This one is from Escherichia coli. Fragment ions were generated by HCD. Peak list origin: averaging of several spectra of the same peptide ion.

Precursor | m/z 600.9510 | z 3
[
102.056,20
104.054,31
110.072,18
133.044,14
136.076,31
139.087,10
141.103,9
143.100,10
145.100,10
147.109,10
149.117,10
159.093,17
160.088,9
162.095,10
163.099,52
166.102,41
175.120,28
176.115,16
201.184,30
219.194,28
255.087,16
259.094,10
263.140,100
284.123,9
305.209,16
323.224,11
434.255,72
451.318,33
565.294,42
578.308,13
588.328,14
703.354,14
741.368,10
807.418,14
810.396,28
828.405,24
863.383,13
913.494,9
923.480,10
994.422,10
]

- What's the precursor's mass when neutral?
  In daltons, 1799.831, from (m/z − 1.00728) × 3.

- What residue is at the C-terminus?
  Arginine, i.e. R.

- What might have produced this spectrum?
  * (itraq8)-EMIEMC(cam)DNWLR	99%

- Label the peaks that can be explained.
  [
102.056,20 imm E
104.054,31 imm M
110.072,18 n/a
133.044,14 imm C(cam)
136.076,31 n/a
139.087,10 n/a
141.103,9 n/a
143.100,10 n/a
145.100,10 n/a
147.109,10 n/a
149.117,10 n/a
159.093,17 imm W
160.088,9 n/a
162.095,10 n/a
163.099,52 n/a
166.102,41 n/a
175.120,28 y1
176.115,16 n/a
201.184,30 n/a
219.194,28 n/a
255.087,16 n/a
259.094,10 n/a
263.140,100 n/a
284.123,9 n/a
305.209,16 whole tag
323.224,11 n/a
434.255,72 b1
451.318,33 n/a
565.294,42 b2
578.308,13 n/a
588.328,14 y4
703.354,14 y5
741.368,10 n/a
807.418,14 b4
810.396,28 n/a
828.405,24 n/a
863.383,13 y6
913.494,9 n/a
923.480,10 n/a
994.422,10 y7
]

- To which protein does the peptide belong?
  L-amino acid N-acetyltransferase AaaT (aaaT, P46854), residues 102 to 112.

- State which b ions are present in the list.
  b1, b2 and b4.